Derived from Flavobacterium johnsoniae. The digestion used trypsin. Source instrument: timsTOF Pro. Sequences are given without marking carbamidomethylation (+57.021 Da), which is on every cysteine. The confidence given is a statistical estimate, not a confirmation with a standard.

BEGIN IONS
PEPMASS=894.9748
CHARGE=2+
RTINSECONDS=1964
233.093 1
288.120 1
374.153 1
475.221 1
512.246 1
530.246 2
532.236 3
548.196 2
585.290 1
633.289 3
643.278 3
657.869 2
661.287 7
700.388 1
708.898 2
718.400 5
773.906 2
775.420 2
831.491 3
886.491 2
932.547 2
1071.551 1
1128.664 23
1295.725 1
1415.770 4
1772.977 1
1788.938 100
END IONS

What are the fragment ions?
718.400 (y6) | 831.491 (y7 +I) | 932.547 (y8 +T) | 1128.664 (y10 +PV) | 657.869 (y12++ +GE) | 1415.770 (y13 +T) | 773.906 (y14++ +M) | 475.221 (b4) | 532.236 (b5 +G) | 661.287 (b6 +E) | 1071.551 (b10) | 700.388 (y6-H2O) | 643.278 (b6-H2O) | 633.289 (a6) | 1788.938 (parent) | 288.120 (int. TGE)

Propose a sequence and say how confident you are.
  LEMTGEPVTISNIEKK [very strong]

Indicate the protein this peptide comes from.
Phage shock protein C (PspC) family protein (SAMN05444388_103178, A0A1M5KR65), residues 171 to 186 (other genes whose proteins hold it: 1).